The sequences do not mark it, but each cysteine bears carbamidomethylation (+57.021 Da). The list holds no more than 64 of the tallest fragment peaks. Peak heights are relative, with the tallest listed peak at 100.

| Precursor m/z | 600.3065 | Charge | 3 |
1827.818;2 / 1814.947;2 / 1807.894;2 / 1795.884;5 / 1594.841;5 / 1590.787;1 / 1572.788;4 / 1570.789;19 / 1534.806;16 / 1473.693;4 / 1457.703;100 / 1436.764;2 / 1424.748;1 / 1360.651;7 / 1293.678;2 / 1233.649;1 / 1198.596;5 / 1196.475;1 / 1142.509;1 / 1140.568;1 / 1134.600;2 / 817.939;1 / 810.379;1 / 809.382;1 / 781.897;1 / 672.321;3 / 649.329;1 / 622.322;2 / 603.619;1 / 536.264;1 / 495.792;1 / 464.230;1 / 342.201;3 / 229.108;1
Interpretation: DLLPYGFAIHHAGMTR
Confidence: probable
PTMs: none
Precursor mass error: -0.4 ppm
Explained intensity: 67%
Bonds covered: 7 of 15
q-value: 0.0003
Source protein: U5 small nuclear ribonucleoprotein 200 kDa helicase (Snrnp200, Q6P4T2)
Residues: 776-791
Species: Mus musculus
Neutral mass: 1797.898 Da
Residues the ladder does not order: D1-L2, Y5-G6, F7-I9, H11-A12, G13-R16
Identified fragments:
| m/z | ion |
|---|---|
| 464.23 | y(4) |
| 672.32 | y(6) |
| 809.38 | y(7) |
| 1140.57 | y(10) |
| 1360.65 | y(12) |
| 1457.70 | y(13) |
| 1570.79 | y(14) |
| 342.20 | b(3) |
| 649.33 | PYGFAI internal |

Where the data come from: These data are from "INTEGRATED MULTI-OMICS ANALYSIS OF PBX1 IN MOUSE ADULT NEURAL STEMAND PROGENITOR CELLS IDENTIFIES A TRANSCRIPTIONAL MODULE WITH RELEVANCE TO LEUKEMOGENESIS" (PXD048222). Species: Mus musculus. Digestion protease: trypsin. Which instrument? timsTOF Pro 2. Where isotope peaks gave a fragment's charge, it was converted to its singly charged m/z.